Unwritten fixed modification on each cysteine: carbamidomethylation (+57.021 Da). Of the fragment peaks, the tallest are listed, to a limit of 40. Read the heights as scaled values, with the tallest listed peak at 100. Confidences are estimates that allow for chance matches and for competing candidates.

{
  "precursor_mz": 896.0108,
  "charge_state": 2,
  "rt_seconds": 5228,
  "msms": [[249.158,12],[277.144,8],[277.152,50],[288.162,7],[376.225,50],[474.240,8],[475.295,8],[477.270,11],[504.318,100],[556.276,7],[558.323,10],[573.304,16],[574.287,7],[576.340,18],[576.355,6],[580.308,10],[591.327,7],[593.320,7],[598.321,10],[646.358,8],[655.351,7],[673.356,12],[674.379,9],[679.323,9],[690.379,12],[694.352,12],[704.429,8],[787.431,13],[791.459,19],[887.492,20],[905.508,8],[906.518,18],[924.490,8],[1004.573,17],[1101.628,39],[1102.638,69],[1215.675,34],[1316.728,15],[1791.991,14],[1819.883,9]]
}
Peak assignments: a(2) = 249.158, b(2) = 277.152, b(3) = 376.225, b(4) = 475.295, y(4) = 504.318, b(5)-H2O = 558.323, b(5) = 576.340, internal-PVNSTV = 598.321, b(6)-NH3 = 673.356, b(6) = 690.379, y(6) = 704.429, b(7) = 787.431, y(7) = 791.459, parent-NH3++ = 887.492, y(8) = 905.508, y(9) = 1004.573, y(10) = 1101.628, y(11) = 1215.675, y(12) = 1316.728
Rank 1: YLVVTNPVNSTVPIFK
Estimated confidence: almost certain
Modified residues: none
Elemental formula: C85H135N19O23
Precursor mass error: +5.1 ppm
Bonds covered: 10 of 15
Organism: Schizosaccharomyces pombe

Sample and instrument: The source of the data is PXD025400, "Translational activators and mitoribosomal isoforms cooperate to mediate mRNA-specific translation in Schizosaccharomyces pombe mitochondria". Derived from Schizosaccharomyces pombe 927. Recorded for this sample: material: mitochondria; extract: anti-cMyc immunoprecipitate. Enzyme: trypsin. The mass spectrometer was timsTOF Pro.